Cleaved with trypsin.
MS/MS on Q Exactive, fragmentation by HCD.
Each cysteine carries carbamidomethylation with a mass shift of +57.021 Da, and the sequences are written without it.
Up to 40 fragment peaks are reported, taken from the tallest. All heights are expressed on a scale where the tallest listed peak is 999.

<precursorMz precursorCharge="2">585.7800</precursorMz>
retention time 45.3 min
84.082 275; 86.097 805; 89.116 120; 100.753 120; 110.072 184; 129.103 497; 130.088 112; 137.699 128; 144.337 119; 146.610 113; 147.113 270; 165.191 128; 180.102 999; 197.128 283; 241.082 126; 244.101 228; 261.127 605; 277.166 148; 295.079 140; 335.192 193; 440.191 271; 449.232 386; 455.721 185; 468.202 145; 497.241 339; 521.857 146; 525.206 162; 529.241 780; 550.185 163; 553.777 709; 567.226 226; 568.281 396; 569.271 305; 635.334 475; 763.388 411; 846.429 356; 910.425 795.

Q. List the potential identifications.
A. IM[+15.9949]M[+15.9949]QSVNSTK (very high)

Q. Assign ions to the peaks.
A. 84.082 -> imm. K-NH3, 86.097 -> imm. L/I, 129.103 -> y1-H2O, 130.088 -> y1-NH3, 147.113 -> y1, 197.128 -> b2-CH4SO, 261.127 -> b2, 295.079 -> int(M[+15.9949]M[+15.9949]), 335.192 -> y3, 449.232 -> y4, 455.721 -> y8++, 529.241 -> y9++, 553.777 -> p-CH4SO++, 635.334 -> y6, 763.388 -> y7, 846.429 -> y8-CH4SO, 910.425 -> y8

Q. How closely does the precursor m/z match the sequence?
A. The theoretical value, m/z 585.7783, yields a relative error of +2.9 ppm.